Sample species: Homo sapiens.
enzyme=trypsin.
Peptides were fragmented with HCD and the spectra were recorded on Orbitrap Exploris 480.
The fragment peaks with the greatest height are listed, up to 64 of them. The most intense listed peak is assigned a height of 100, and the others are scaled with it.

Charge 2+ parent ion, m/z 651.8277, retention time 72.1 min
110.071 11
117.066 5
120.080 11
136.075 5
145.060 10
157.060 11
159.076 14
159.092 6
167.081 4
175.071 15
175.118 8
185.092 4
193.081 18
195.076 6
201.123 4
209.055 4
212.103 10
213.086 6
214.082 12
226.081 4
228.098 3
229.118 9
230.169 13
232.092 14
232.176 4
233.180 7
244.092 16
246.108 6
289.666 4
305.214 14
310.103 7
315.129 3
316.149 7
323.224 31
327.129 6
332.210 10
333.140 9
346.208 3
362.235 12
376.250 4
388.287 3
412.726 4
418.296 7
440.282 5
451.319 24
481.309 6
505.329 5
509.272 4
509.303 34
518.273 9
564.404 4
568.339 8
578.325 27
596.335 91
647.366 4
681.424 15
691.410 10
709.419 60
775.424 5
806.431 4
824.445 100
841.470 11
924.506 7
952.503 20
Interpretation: [+304.2071]-GFSLDQTGSS
Chance of being right: 0.99
Mods: a TMTpro tag on the N-terminus | Chemical formula: C49[13C]7H88N12[15N]2O21 | Calculated monoisotopic mass: 1301.6424 Da | Mass error: -1.2 ppm | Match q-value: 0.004 | Cleavage: one end was not made by the enzyme
Assignments:
| m/z | ion |
|---|---|
| 193.081 | y2 |
| 362.235 | b1 |
| 509.303 | b2 |
| 596.335 | b3 |
| 709.419 | b4 |
| 824.445 | b5 |
| 952.503 | b6 |
| 175.071 | y2-H2O |
| 232.092 | y3-H2O |
| 333.140 | y4-H2O |
| 578.325 | b3-H2O |
| 691.410 | b4-H2O |
| 806.431 | b5-H2O |
| 481.309 | a2 |
| 568.339 | a3 |
| 681.424 | a4 |
| 924.506 | a6 |
| 117.066 | int GS-CO |
| 145.060 | int GS |
| 159.076 | int TG |
| 201.123 | int SL |
| 228.098 | int TGS-H2O |
| 229.118 | int LD |
| 244.092 | int DQ |
| 246.108 | int TGS |
| 316.149 | int SLD |
| 120.080 | imm(F) |
| 305.214 | whole tag |